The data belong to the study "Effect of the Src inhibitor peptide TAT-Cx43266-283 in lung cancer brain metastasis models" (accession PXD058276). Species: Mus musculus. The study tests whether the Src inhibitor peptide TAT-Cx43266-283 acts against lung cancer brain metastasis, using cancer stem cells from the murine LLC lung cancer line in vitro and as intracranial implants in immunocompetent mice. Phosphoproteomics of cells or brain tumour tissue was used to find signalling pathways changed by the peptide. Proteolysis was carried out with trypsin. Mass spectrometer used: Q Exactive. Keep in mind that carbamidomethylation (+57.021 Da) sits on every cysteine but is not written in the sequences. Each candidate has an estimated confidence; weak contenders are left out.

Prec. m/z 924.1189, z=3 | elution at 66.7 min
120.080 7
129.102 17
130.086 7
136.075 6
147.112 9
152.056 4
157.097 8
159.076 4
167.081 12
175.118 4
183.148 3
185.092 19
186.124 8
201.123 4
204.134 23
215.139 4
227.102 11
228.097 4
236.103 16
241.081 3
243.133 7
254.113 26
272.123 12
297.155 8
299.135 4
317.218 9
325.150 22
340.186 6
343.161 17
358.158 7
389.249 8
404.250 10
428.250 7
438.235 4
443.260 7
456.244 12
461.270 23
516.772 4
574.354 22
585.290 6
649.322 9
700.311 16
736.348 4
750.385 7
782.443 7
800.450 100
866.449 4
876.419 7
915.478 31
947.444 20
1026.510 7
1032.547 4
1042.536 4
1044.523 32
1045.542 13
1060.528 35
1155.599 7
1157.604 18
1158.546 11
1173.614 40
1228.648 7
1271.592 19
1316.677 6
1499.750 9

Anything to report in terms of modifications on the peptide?
Yes, record phosphorylation on S8.

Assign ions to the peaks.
[(147.11, "y1 +K"), (204.13, "y2 +G"), (317.22, "y3 +L"), (404.25, "y4 +S"), (461.27, "y5 +G"), (574.35, "y6 +L"), (800.45, "y8 +PE"), (915.48, "y9 +D"), (1044.52, "y10 +E"), (1157.60, "y11 +L"), (1228.65, "y12 +A"), (1499.75, "y15 +PSS"), (750.39, "y15++"), (649.32, "b5"), (736.35, "b6 +S"), (1271.59, "b11"), (129.10, "y1-H2O"), (130.09, "y1-NH3"), (186.12, "y2-H2O"), (443.26, "y5-H2O"), (782.44, "y8-H2O"), (1026.51, "y10-H2O"), (876.42, "b8-H3PO4"), (947.44, "b9-H3PO4"), (1060.53, "b10-H3PO4"), (1173.61, "b11-H3PO4"), (157.10, "internal-PS-CO"), (159.08, "internal-SA"), (167.08, "internal-PS-H2O"), (185.09, "internal-PS"), (201.12, "internal-SL"), (215.14, "internal-LE-CO"), (227.10, "internal-PE"), (243.13, "internal-LE"), (254.11, "internal-PSS-H2O"), (272.12, "internal-PSS"), (340.19, "internal-PEL"), (343.16, "internal-PSSA"), (358.16, "internal-DLE"), (456.24, "internal-PSSAL"), (585.29, "internal-PSSALE"), (136.08, "Imm-Y")]

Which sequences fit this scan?
#1 KYDLESAS[Phospho]AILPSSALEDPELGSLGK (strong, 90%)
#2 KYDLES[Phospho]ASAILPSSALEDPELGSLGK (very weak, 10%)
The site of the modification is ambiguous.